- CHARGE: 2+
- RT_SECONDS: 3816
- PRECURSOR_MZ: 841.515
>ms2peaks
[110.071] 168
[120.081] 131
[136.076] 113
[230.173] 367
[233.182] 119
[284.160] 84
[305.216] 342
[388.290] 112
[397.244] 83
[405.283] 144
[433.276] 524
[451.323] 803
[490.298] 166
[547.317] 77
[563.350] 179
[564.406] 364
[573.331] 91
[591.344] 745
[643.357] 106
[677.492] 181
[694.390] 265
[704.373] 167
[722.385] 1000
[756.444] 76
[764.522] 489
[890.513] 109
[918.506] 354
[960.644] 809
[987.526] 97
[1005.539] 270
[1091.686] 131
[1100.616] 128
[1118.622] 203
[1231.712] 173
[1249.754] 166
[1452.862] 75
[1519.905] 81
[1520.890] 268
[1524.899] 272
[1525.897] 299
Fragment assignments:
284.160 internal PVS
305.216 tag ion
397.244 internal PVSL
405.283 a1
433.276 b1
451.323 y1
490.298 b2
563.350 a3
564.406 y2
573.331 b3-H2O
591.344 b3
677.492 y3
694.390 a4
704.373 b4-H2O
722.385 b4
764.522 y4
890.513 a6
918.506 b6
960.644 y6
987.526 b7-H2O
1005.539 b7
1091.686 y7
1100.616 b8-H2O
1118.622 b8
1231.712 b9
1249.754 y9
Top candidate: (+304.21)-QGTMPVSLLK(+304.21) (confidence 99%)
Mods: a TMTpro tag on the N-terminus and a TMTpro tag on K10; Bond coverage: 8 of 9; Protein match: Nucleoporin Nup43 (NUP43, Q8NFH3); Taxon: Homo sapiens; Neutral mass: 1681.015 Da

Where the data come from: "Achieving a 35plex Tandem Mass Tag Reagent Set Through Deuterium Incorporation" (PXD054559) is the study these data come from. Material from Homo sapiens was analysed. The sample: material: cells. Proteins were cut into peptides with trypsin. MS2 fragmentation method: HCD.